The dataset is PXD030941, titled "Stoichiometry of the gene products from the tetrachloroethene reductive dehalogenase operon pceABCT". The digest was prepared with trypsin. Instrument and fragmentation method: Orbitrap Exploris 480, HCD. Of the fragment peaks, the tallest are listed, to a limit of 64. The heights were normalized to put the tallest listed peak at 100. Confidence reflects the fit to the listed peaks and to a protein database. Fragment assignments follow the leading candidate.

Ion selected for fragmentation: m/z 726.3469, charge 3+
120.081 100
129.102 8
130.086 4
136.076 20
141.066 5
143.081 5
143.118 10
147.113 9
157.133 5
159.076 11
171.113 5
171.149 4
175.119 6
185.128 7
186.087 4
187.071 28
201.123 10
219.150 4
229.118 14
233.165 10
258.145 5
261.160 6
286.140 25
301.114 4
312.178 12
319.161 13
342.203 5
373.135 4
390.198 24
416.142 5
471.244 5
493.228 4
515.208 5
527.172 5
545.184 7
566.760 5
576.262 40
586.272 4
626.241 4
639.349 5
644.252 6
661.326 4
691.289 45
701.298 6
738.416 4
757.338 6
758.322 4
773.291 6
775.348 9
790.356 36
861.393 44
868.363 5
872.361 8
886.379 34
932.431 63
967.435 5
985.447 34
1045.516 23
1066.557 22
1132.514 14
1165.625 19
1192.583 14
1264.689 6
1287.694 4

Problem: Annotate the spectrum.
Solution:
120.081	immonium F
129.102	y1-H2O
130.086	y1-NH3
143.081	internal AA
143.118	internal AV-CO
147.113	y1
157.133	internal IA-CO
159.076	internal GE-CO
171.113	internal AV
185.128	internal IA
186.087	internal GQ
187.071	internal GE
201.123	a2
229.118	b2
233.165	internal FI-CO
261.160	internal FI
286.140	internal AVD
301.114	internal DGQ
319.161	y3
342.203	b3
373.135	internal DGEA
390.198	y4
416.142	internal DDGQ
471.244	b4
576.262	y6
586.272	b5
691.289	y7
701.298	b6
758.322	b7
790.356	y8
861.393	y9
868.363	b8-H2O
886.379	b8
932.431	y10
967.435	b9-H2O
985.447	b9
1045.516	y11
1132.514	b10
1192.583	y12

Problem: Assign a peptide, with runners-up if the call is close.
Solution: IDIEDDGQVFIAAVDGEAGDK
Certainty: very strong

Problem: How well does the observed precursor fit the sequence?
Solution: Theory gives m/z 726.3463; the error is then +0.8 ppm.

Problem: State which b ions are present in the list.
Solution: b2, b3, b4, b5, b6, b7, b8, b9 and b10.

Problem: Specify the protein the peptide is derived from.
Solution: Polyribonucleotide nucleotidyltransferase (pnp, A0A857DHG3), residues 592 to 612.